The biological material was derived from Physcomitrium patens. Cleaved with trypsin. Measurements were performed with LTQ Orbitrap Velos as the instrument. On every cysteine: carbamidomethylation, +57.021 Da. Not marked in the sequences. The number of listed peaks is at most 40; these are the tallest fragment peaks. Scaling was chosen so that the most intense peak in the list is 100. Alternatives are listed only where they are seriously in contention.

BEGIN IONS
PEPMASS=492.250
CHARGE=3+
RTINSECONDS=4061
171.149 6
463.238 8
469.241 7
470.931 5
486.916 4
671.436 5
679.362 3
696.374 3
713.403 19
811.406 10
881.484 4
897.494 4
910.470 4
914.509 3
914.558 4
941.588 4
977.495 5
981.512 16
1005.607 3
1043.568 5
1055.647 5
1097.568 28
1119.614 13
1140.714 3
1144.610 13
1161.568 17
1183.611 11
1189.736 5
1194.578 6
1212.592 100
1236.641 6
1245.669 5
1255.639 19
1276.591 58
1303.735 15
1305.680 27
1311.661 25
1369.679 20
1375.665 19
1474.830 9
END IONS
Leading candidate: VVDSM[+15.9949]VDSPRPTR [good, 90%]
PTMs: oxidation on M5
Molecular formula: C60H103N19O22S
Share of listed intensity explained: 55%
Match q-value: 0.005
Assigned peaks: 713.403 y6, 1161.568 y10, 1276.591 y11, 1375.665 y12, 696.374 y6-NH3, 811.406 y7-NH3, 910.470 y8-NH3, 1097.568 y10-CH4SO, 1212.592 y11-CH4SO, 1311.661 y12-CH4SO, 171.149 a2